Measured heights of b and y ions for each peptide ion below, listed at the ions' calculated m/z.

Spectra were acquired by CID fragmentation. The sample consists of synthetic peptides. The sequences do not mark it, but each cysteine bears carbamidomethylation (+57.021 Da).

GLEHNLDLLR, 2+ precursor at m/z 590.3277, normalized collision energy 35
[
{171.113, 1%} [b2]
{175.119, 5%} [y1]
{276.132, 1%} [b5^2]
{288.203, 5%} [y2]
{300.155, 1%} [b3]
{315.203, 1%} [y5^2]
{332.674, 1%} [b6^2]
{372.224, 1%} [y6^2]
{390.188, 1%} [b7^2]
{401.287, 52%} [y3]
{437.214, 19%} [b4]
{440.754, 100%} [y7^2]
{446.730, 1%} [b8^2]
{503.272, 1%} [b9^2]
{505.275, 20%} [y8^2]
{516.314, 24%} [y4]
{551.257, 14%} [b5]
{561.817, 5%} [y9^2]
{629.398, 29%} [y5]
{664.341, 10%} [b6]
{743.441, 76%} [y6]
{779.368, 41%} [b7]
{880.500, 32%} [y7]
{892.452, 7%} [b8]
{1005.536, 12%} [b9]
{1009.543, 9%} [y8]
]

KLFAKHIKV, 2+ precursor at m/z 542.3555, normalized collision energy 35
[
{242.186, 9%} [b2]
{246.181, 12%} [y2]
{348.232, 1%} [y6^2]
{359.265, 5%} [y3]
{363.227, 1%} [b6^2]
{389.255, 3%} [b3]
{419.769, 11%} [b7^2]
{421.766, 6%} [y7^2]
{460.292, 6%} [b4]
{478.308, 25%} [y8^2]
{483.816, 100%} [b8^2]
{496.324, 15%} [y4]
{588.387, 15%} [b5]
{624.419, 5%} [y5]
{695.456, 8%} [y6]
{725.446, 12%} [b6]
{838.530, 36%} [b7]
{842.525, 32%} [y7]
{955.609, 15%} [y8]
{966.625, 1%} [b8]
]

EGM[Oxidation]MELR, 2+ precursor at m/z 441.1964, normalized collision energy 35
[
{175.119, 41%} [y1]
{187.071, 3%} [b2]
{288.203, 100%} [y2]
{334.107, 8%} [b3]
{348.164, 27%} [y5^2]
{376.675, 6%} [y6^2]
{417.246, 87%} [y3]
{465.147, 2%} [b4]
{548.286, 24%} [y4]
{594.190, 3%} [b5]
{695.321, 4%} [y5]
{707.274, 4%} [b6]
{752.343, 2%} [y6]
]